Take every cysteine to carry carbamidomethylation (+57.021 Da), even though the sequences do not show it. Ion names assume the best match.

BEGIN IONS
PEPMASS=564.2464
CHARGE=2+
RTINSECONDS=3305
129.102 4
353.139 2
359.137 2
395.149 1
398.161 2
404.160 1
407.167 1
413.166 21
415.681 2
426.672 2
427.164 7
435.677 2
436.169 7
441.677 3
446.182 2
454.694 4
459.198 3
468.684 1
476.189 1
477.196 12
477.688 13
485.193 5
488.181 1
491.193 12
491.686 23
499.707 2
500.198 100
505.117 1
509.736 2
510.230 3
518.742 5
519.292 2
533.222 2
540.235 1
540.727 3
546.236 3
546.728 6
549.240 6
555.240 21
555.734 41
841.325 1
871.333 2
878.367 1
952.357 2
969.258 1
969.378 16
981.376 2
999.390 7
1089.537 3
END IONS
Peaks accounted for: none
Top hit: unassigned
Observed mass: 1126.478 Da

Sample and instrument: Experimental condition: organism: Brassica napus; material: rapeseed protein isolate; extract: alkaline extraction, acid precipitation, soluble at pH 7.2, ultrafiltration 3 kDa. The digest was prepared with trypsin. Which instrument and fragmentation? Orbitrap Exploris 480 and HCD.